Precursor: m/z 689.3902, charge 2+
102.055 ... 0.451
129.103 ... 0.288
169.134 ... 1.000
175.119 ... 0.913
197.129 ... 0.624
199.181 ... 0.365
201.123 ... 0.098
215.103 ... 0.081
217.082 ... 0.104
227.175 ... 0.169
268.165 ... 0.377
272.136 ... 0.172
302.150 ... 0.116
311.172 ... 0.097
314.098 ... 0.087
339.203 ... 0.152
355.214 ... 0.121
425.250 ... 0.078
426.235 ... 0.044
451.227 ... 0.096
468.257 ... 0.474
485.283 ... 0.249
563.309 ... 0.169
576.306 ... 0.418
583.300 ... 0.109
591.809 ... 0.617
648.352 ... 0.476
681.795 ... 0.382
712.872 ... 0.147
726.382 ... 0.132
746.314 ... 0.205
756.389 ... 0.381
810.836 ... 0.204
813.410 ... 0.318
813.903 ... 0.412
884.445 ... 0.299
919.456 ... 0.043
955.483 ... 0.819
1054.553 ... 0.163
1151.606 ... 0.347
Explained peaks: 175.12 (y1 +R), 563.31 (y5), 726.38 (y6 +Y), 813.41 (y7 +S), 884.45 (y8 +A), 955.48 (y9 +A), 1054.55 (y10 +V), 1151.61 (y11 +P), 576.31 (y11^2+), 227.18 (b2 +IL), 199.18 (a2), 268.17 (internal PVA), 339.20 (internal PVAA), 426.24 (internal PVAAS)
Top hit: ILPVAASYSTVTR
Probability correct: 0.99
Modifications: none
Monoisotopic mass: 1376.7664 Da
Error: -0.4 ppm
Share of listed intensity explained: 40%
Backbone bonds with an ion: 8 of 12
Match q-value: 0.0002
Organism: Mus musculus
Precursor neutral mass: 1376.766 Da
Order taken from the database: S9-T12

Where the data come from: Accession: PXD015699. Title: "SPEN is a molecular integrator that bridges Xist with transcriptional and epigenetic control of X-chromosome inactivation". Source organism: Mus musculus. Recorded for this sample: material: nuclear extract; extract: GFP-trap immunoprecipitate. Proteolysis: trypsin. Acquisition details: instrument Q Exactive HF-X, fragmentation HCD.